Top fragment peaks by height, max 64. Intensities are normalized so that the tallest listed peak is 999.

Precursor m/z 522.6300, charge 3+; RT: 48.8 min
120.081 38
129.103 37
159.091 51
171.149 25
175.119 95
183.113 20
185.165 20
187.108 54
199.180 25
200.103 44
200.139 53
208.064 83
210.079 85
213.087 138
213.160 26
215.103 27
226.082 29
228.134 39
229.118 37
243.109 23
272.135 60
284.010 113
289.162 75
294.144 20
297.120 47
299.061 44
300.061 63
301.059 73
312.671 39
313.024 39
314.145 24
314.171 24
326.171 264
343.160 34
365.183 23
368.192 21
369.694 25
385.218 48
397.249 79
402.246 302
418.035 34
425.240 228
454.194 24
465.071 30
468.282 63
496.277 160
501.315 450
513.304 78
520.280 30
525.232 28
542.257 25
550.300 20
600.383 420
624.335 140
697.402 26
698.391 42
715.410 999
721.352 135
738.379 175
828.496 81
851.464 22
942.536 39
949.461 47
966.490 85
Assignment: PDLVAQNIDVVLNR, probability 90%
Mods: none
Formula: C68H116N20O22
Precursor error: +6.9 ppm
Bond coverage: 12 of 13
Precursor neutral mass: 1564.868 Da
Residues whose order the peaks leave open: P1-D2
Assigned peaks: 175.12 y1+ | 185.17 int(LV-CO) | 187.11 int(DV-CO) | 200.10 int(AQ) | 200.14 int(NI-CO) | 213.09 b2+ | 213.16 int(LV) | 215.10 int(DV) | 228.13 int(NI) | 229.12 int(DL) | 243.11 int(QN) | 272.14 y2-NH3+ | 289.16 y2+ | 314.15 int(AQN) | 314.17 int(DVV) | 326.17 b3+ | 343.16 int(NID) | 385.22 y3-NH3+ | 402.25 y3+ | 425.24 b4+ | 468.28 a5+ | 496.28 b5+ | 501.32 y4+ | 600.38 y5+ | 624.34 b6+ | 697.40 y6-H2O+ | 715.41 y6+ | 721.35 b7-NH3+ | 738.38 b7+ | 828.50 y7+ | 851.46 b8+ | 942.54 y8+ | 949.46 b9-NH3+ | 966.49 b9+

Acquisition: The sample was sourced from Homo sapiens. Fragmentation was done with HCD.